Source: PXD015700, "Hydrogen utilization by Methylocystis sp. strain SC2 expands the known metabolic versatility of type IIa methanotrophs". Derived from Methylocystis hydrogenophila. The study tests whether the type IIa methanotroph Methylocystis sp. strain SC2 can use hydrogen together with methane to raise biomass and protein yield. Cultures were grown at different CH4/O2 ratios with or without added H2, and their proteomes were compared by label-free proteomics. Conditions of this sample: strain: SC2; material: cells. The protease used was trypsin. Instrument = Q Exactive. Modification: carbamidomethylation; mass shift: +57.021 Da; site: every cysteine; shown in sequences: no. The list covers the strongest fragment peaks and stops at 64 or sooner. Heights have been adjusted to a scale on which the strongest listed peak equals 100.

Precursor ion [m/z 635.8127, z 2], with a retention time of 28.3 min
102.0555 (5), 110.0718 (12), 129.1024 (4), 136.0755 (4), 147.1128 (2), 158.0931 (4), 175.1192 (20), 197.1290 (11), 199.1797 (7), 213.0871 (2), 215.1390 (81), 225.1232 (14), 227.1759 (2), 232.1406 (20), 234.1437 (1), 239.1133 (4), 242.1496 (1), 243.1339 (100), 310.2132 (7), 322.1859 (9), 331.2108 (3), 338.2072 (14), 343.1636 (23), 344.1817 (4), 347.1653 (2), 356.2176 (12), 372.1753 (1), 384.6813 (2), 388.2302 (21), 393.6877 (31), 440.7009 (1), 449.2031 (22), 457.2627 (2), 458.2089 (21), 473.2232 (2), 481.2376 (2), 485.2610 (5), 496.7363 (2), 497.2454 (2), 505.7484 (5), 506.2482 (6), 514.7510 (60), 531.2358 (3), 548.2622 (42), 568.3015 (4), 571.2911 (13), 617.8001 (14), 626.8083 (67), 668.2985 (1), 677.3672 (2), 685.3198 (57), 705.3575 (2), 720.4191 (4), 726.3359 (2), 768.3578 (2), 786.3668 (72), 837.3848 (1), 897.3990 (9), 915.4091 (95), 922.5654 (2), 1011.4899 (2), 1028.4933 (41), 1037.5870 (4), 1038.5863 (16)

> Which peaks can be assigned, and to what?
175.1192 -> y_1 +R, 331.2108 -> y_3 +GV, 388.2302 -> y_4 +G, 548.2622 -> y_5 +C, 685.3198 -> y_6 +H, 343.1636 -> y_6++, 786.3668 -> y_7 +T, 393.6877 -> y_7++, 915.4091 -> y_8 +E, 458.2089 -> y_8++, 1028.4933 -> y_9 +I, 514.7510 -> y_9++, 571.2911 -> y_10++ +L, 243.1339 -> b_2 +EL, 356.2176 -> b_3 +I, 485.2610 -> b_4 +E, 158.0931 -> y_1-NH3, 531.2358 -> y_5-NH3, 668.2985 -> y_6-NH3, 768.3578 -> y_7-H2O, 384.6813 -> y_7-H2O++, 897.3990 -> y_8-H2O, 449.2031 -> y_8-H2O++, 505.7484 -> y_9-H2O++, 225.1232 -> b_2-H2O, 338.2072 -> b_3-H2O, 568.3015 -> b_5-H2O, 705.3575 -> b_6-H2O, 102.0555 -> a_1, 215.1390 -> a_2, 457.2627 -> a_4, 626.8083 -> precursor-H2O++, 199.1797 -> LI-CO internal, 227.1759 -> LI internal, 239.1133 -> TH internal, 344.1817 -> IET internal, 481.2376 -> IETH internal, 110.0718 -> Imm-H, 506.2482 -> y_9-H2O++ M+1

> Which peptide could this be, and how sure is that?
1) ELIETHCGGVR - firm

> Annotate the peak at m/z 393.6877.
mz=393.6877; ion=y_7++; description=the last 7 residues (THCGGVR), charge 2+

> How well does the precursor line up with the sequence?
The error is -2.1 ppm relative to the theoretical m/z of 635.8141.